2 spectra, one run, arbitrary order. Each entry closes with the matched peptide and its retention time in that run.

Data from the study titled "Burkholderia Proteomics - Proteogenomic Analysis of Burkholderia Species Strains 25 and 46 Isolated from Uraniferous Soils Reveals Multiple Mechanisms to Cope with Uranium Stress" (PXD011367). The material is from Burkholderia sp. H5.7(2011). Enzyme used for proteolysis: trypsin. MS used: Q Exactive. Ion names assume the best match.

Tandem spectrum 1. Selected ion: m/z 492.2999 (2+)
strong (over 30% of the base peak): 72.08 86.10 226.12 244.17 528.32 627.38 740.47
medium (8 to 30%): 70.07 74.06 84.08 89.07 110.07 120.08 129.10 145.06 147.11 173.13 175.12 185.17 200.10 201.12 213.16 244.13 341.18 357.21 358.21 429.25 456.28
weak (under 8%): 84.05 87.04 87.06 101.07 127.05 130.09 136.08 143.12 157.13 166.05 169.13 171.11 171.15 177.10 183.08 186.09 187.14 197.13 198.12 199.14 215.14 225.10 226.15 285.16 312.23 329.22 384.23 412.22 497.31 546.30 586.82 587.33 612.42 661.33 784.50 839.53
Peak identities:
* 70.07 = immonium P
* 72.08 = immonium V
* 74.06 = immonium T
* 84.08 = immonium K-NH3
* 86.10 = immonium L/I
* 87.06 = immonium N
* 129.10 = y1-H2O
* 130.09 = y1-NH3
* 143.12 = int VA-CO
* 145.06 = b1
* 147.11 = y1
* 171.11 = int VA
* 171.15 = int VV-CO
* 185.17 = int VI-CO
* 186.09 = int AN
* 199.14 = int VV
* 213.16 = int VI
* 226.12 = b2-H2O
* 226.15 = y2-H2O
* 244.13 = b2
* 244.17 = y2
* 285.16 = int VAN
* 312.23 = int VIV
* 329.22 = a3
* 341.18 = y3-NH3
* 357.21 = b3
* 358.21 = y3
* 384.23 = int VVAN
* 412.22 = y4-NH3
* 429.25 = y4
* 456.28 = b4
* 528.32 = y5
* 627.38 = y6
* 740.47 = y7
* 839.53 = y8
Best match: [Carbamyl]-TVIVVANPK, probability 90%
Retention time: 36.3 min

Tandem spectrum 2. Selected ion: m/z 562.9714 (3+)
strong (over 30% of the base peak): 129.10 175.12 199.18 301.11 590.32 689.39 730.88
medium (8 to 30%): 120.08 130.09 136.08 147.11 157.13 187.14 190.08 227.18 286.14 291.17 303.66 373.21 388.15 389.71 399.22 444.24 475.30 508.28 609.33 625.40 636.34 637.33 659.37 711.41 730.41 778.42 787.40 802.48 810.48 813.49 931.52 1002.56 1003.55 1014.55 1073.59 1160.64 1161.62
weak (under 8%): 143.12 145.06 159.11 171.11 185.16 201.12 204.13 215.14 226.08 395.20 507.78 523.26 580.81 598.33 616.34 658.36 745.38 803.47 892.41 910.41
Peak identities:
* 175.12 = y1
* 199.18 = a2
* 227.18 = b2
* 286.14 = int ID[Carbamidomethyl]
* 301.11 = int D[Carbamidomethyl]Q
* 388.15 = int D[Carbamidomethyl]QS
* 399.22 = b3
* 475.30 = y4
* 580.81 = y11++
* 590.32 = y5
* 636.34 = y12-NH3++
* 689.39 = y6
* 802.48 = y7
* 931.52 = y8
* 1002.56 = y9
* 1073.59 = y10
Best match: LID[Carbamidomethyl]QSAAEIVDTAKR, probability 85%
Retention time: 34.1 min